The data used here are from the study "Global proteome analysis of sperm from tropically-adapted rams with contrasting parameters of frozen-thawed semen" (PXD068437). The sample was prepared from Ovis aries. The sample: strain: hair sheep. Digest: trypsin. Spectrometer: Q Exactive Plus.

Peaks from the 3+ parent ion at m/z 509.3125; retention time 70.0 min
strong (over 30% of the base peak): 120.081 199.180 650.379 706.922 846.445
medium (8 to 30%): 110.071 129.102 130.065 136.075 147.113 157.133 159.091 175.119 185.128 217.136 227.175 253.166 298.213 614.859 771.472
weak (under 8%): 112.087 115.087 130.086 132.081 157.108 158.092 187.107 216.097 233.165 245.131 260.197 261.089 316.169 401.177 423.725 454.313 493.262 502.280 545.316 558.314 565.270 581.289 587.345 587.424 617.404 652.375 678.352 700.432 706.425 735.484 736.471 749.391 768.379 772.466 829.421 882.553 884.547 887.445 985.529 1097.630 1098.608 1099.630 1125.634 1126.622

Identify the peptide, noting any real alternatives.
ILALLRPALFNER 0.99

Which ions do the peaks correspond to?
112.09 → imm R-NH3
120.08 → imm F
157.11 → y1-H2O
157.13 → internal LA-CO
158.09 → y1-NH3
175.12 → y1
185.13 → internal LA
199.18 → a2
227.18 → b2
298.21 → b3
401.18 → y3-NH3
423.73 → y7++
454.31 → internal ALLR
493.26 → y8-NH3++
558.31 → y9++
565.27 → y4
614.86 → y10++
650.38 → y11++
678.35 → y5
706.92 → y12++
749.39 → y6
829.42 → y7-NH3
846.45 → y7
985.53 → y8-NH3
1097.63 → y9-H2O
1098.61 → y9-NH3